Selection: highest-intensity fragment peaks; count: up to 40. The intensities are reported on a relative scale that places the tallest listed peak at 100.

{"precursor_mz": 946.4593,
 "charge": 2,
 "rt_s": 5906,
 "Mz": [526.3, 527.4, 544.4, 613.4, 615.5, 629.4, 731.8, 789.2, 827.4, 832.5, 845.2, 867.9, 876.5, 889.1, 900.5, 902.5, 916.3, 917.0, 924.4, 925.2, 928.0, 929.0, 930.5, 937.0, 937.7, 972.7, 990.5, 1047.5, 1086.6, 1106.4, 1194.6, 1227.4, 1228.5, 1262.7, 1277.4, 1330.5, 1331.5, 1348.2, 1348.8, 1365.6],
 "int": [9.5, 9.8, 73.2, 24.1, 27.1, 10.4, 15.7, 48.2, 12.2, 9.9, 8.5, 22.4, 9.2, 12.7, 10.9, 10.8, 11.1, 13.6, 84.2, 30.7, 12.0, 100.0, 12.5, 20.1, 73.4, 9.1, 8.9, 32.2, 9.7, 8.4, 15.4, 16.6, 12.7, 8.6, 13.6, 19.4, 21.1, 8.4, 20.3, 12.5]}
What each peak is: [(526.3, "y5-H2O"), (527.4, "y5-NH3"), (544.4, "y5"), (615.5, "y6"), (827.4, "b7-H2O"), (876.5, "y9"), (902.5, "b8"), (937.7, "p-H2O^2"), (990.5, "y10"), (1047.5, "y11"), (1194.6, "y12"), (1348.8, "b13")]
Peptide candidates:
  TPEWALFGNGGFAPGNTR (90%)
Modified residues: none | Error: +1.5 ppm | Intensity explained: 34% | Backbone bonds with an ion: 6 of 17 | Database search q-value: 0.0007 | Protein: S-adenosyl-L-methionine-dependent tRNA 4-demethylwyosine synthase (TYW1, Q08960) | Position in protein: 765-782 | Protein's organism: Saccharomyces cerevisiae | Neutral mass: 1890.904 Da | Order not fixed by the main ion series: T1-L6, G10-F12, P14-R18

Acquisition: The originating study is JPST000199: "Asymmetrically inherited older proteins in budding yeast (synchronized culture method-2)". Source species: Saccharomyces cerevisiae. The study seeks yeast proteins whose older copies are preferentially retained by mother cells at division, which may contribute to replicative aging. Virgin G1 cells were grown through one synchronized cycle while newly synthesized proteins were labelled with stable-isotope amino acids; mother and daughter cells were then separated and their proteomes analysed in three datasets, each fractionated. Experimental condition: run type: fraction series; material: daughter cells; time: one synchronized cell cycle from virgin G1 cells; fraction: 10. Digested with trypsin. Instrument of acquisition: LTQ Orbitrap. Fragment masses are of low resolution, good to about 0.5 m/z.